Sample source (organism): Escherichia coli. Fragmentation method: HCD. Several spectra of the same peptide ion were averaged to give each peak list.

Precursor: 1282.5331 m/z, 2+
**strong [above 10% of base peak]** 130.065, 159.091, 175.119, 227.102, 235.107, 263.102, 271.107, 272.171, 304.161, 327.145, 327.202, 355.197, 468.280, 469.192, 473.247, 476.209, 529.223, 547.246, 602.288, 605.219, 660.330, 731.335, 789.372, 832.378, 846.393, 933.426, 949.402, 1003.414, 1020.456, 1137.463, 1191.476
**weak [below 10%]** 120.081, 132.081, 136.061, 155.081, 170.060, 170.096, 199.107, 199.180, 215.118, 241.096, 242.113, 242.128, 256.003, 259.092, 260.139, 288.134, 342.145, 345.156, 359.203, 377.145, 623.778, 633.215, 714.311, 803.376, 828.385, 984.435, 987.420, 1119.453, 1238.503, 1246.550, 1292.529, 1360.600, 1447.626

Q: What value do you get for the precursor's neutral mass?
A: It is 2563.052 Da, since (m/z − 1.00728) × 2 gives that value.

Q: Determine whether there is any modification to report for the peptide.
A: Yes. Modification entry: phosphorylation on S5 and phosphorylation on S10.

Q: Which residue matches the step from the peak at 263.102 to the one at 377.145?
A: That is a gap of 114.043, so it matches asparagine (N) (residue mass 114.043).

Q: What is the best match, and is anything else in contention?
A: DFNPS(+79.97)GIILS(+79.97)GGPESTTEENSPR 99%

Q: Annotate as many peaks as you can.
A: y1+ at 175.12 | y2+ at 272.17 | y3+ at 359.20 | y4+ at 473.25 | y5+ at 602.29 | y6+ at 731.34 | y7+ at 832.38 | y8+ at 933.43 | y9+ at 1020.46 | y11+ at 1246.55 | y11++ at 623.78 | y13+ at 1360.60 | b2+ at 263.10 | b3+ at 377.15 | y6-NH3+ at 714.31 | a2+ at 235.11 | imm. F at 120.08

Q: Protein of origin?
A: GMP synthase [glutamine-hydrolyzing] (guaA, P04079), residues 48 to 70.

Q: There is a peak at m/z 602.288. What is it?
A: For m/z 602.288, the assignment is y5+: the last 5 residues (ENSPR), charge 1+.